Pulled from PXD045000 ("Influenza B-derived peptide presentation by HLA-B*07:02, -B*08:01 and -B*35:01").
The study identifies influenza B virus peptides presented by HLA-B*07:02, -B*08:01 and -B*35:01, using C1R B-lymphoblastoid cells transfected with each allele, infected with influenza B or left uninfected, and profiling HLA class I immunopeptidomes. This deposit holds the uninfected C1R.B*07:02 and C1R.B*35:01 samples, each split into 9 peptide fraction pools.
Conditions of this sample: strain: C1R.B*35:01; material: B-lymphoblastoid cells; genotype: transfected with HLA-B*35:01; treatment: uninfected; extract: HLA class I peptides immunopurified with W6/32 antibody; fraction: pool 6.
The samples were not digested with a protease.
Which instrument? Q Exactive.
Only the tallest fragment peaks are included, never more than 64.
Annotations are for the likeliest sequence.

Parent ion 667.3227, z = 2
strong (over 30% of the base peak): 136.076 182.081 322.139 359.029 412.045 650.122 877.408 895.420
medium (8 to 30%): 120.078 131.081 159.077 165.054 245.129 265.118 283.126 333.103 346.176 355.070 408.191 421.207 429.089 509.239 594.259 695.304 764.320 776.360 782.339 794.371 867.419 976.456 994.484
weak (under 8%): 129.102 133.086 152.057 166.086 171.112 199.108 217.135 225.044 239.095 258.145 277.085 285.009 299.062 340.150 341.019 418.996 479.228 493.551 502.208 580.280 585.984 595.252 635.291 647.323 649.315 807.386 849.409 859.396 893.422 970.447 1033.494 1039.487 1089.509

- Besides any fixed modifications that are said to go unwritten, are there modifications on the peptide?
  Nope.

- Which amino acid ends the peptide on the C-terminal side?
  Tyrosine [Y].

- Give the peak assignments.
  {"y1+ +Y": 182.081, "y2+ +T": 283.126, "y3+ +G": 340.150, "b2+ +TP": 199.108, "b3+ +F": 346.176, "b4+ +Y": 509.239, "b5+ +A": 580.280, "b6+ +D": 695.304, "b7+ +S": 782.339, "b8+ +L": 895.420, "b9+ +V": 994.484, "y2-H2O+": 265.118, "y3-H2O+": 322.139, "y4-H2O+": 421.207, "y8-H2O+": 807.386, "y9-H2O+": 970.447, "b7-H2O+": 764.320, "b8-H2O+": 877.408, "b10-H2O+": 1033.494, "a2+": 171.112, "a8+": 867.419, "int GT-CO": 131.081, "int GT": 159.077, "int PF-CO": 217.135, "int PF": 245.129, "int VGT": 258.145, "int PFY": 408.191, "int PFYA": 479.228, "int PFYAD": 594.259, "imm(Y)": 136.076}

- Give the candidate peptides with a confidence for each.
    TPFYADSLVGTY: 99%